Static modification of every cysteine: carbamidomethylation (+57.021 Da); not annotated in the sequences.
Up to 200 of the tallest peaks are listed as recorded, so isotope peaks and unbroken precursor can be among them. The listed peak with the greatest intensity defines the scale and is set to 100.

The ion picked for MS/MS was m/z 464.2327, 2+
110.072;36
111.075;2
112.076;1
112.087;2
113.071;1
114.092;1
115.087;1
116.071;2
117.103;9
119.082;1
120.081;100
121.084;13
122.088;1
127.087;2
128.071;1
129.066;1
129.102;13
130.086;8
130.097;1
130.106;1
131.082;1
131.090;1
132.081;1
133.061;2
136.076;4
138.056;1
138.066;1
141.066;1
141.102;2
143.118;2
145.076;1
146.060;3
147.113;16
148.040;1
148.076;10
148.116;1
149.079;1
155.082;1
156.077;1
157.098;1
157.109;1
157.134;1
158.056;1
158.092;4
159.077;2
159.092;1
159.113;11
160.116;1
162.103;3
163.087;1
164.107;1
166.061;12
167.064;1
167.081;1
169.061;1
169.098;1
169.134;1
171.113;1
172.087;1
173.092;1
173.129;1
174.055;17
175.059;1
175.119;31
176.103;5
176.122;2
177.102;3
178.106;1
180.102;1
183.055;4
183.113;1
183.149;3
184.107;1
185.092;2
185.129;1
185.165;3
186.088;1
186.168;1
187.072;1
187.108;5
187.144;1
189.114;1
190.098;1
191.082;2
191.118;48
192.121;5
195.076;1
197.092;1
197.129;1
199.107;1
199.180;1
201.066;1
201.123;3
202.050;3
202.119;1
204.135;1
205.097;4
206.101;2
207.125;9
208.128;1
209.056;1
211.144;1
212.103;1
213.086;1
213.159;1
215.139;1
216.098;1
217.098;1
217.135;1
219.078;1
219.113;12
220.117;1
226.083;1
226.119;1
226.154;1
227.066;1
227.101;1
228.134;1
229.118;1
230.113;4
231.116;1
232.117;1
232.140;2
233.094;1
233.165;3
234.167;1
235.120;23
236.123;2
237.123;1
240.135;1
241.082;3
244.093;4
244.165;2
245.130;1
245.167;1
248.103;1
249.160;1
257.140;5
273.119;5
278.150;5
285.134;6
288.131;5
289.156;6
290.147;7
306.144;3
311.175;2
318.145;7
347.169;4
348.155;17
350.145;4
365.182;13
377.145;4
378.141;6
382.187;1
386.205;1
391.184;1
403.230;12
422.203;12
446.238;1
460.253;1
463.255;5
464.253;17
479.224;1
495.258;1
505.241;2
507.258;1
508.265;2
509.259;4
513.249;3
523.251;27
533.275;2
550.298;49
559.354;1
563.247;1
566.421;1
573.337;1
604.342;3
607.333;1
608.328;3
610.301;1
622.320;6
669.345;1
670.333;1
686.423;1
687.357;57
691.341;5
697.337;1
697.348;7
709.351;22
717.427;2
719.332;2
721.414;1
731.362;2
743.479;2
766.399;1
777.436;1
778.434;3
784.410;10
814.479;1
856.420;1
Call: AFSVTGW(+31.99)K (prob. 0.90)
Chemical formula: C43H62N10O13
Mass error: +1.1 ppm
Cleavages seen: 7 of 7
Assigned peaks: {"120.081": "F immonium", "191.118": "a2", "523.251": "y4", "709.351": "y6", "348.155": "y2-NH3", "147.113": "y1", "365.182": "y2", "121.084": "F immonium 13C", "129.102": "y1-H2O", "422.203": "y3", "219.113": "b2", "130.086": "y1-NH3", "622.320": "y5", "288.131": "b3-H2O", "192.121": "a2 13C", "691.341": "y6-H2O", "278.150": "a3", "377.145": "TGW(+31.99) internal", "347.169": "y2-H2O", "306.144": "b3", "505.241": "y4-H2O", "220.117": "b2 13C", "856.420": "y7", "122.088": "F immonium 13C2", "130.106": "y1-H2O 13C", "148.116": "y1 13C", "159.092": "W immonium"}

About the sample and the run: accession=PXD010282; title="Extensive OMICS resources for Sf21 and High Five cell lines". The study covers Spodoptera frugiperda and Trichoplusia ni. Sample conditions: strain: Sf21; material: cells; extract: tryptic peptides, high pH reversed-phase prefractionated; method: MaxQuant Andromeda peak list, HCD FTMS. Protein cleavage by trypsin. Fragment peaks have been charge-reduced to 1+ wherever their charge could be determined.